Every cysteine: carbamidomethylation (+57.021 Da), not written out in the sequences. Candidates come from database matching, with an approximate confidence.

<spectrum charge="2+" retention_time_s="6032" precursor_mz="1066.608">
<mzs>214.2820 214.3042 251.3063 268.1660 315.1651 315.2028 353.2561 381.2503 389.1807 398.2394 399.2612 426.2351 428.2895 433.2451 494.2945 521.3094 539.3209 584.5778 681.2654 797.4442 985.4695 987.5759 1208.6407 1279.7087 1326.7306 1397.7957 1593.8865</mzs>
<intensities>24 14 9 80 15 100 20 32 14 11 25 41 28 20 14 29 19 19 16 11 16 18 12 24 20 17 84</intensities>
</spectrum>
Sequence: ASPGLLPVANGNSLNK[+72.0211]VIPAK
Confidence: 25%
Competing matches: something else, probability 75%
Fragment assignments: 268.1660: int PGL, 315.1651: int NK[+72.0211], 315.2028: y3, 381.2503: int PGLL, 398.2394: a5, 426.2351: b5, 428.2895: y4, 521.3094: b6-H2O, 539.3209: b6, 797.4442: y15^2, 987.5759: y19^2, 1326.7306: y12, 1397.7957: y13, 1593.8865: y15

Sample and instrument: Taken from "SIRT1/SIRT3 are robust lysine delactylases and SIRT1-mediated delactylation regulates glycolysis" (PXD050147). Species: Homo sapiens. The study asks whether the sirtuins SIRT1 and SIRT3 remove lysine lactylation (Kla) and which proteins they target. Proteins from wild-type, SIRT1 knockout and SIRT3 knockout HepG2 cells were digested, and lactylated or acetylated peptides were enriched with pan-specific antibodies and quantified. Digestion: trypsin. Peptides were fragmented with HCD and the spectra were recorded on Q Exactive HF.